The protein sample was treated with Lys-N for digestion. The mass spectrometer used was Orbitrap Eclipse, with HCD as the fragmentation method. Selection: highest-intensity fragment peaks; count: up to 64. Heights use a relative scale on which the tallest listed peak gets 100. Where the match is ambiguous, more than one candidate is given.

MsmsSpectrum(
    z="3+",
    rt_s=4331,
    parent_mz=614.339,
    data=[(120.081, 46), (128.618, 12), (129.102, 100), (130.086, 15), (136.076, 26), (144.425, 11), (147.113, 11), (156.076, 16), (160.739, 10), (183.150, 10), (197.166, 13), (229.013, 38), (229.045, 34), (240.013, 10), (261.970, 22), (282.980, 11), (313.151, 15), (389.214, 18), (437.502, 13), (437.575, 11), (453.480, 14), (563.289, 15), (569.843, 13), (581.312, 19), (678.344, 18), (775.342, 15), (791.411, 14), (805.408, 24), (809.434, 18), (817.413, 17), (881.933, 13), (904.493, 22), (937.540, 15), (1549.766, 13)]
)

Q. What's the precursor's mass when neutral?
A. 1839.995 Da, found by subtracting 1.00728 from the m/z and multiplying the difference by 3.

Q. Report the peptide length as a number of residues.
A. A total of 15 residues.

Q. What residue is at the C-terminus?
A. Residue: lysine (K).

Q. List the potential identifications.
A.
1) KRYDEIVKEVSAYIK (99%)

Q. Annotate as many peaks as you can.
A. y1-H2O 129.10; y1-NH3 130.09; immonium Y 136.08; y1 147.11; b4 563.29; b9^2 581.31; b13^2 791.41; b6 805.41; y7 809.43; b7 904.49; y8 937.54

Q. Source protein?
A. Elongation factor 1-alpha 2 (EEF1A2, Q05639), residues 165 to 179.

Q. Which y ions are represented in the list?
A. y1, y7 and y8.